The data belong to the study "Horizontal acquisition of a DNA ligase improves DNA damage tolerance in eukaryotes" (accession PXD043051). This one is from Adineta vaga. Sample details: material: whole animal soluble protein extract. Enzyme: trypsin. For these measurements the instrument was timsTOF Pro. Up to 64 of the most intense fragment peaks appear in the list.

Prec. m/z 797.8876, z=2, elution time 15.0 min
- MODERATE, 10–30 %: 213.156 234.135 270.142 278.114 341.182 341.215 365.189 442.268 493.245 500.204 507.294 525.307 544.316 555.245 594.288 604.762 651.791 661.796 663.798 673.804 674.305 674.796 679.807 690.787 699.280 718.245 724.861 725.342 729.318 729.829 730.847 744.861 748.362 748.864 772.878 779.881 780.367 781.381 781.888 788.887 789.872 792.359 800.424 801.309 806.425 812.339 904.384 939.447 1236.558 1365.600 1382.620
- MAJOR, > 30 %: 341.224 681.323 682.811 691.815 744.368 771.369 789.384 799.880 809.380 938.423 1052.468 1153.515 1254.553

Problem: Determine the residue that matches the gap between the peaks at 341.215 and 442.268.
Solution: The gap amounts to 101.053; the matching residue is threonine (T) at residue mass 101.048.

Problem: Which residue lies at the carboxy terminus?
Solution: Lysine (K)

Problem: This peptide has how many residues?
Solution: Residues: 14.

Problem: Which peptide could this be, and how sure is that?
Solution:
  VIQTTNEQSTQMSK [99%]

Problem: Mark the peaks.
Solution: b_2 = 213.156 | b_3 = 341.215 | y_3 = 365.189 | b_4 = 442.268 | y_4 = 493.245 | b_5-H2O = 525.307 | y_5 = 594.288 | y_6 = 681.323 | y_12-H2O++ = 682.811 | y_12++ = 691.815 | y_13++ = 748.362 | y_13++ 13C = 748.864 | parent-H2O++ = 788.887 | parent-NH3++ = 789.384 | y_7-NH3 = 792.359 | y_7 = 809.380 | y_8 = 938.423 | y_9 = 1052.468 | y_10 = 1153.515 | y_11-H2O = 1236.558 | y_11 = 1254.553 | y_12-NH3 = 1365.600 | y_12 = 1382.620

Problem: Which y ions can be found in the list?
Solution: y3, y4, y5, y6, y7, y8, y9, y10, y11, y12 and y13.

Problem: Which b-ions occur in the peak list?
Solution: b2, b3 and b4.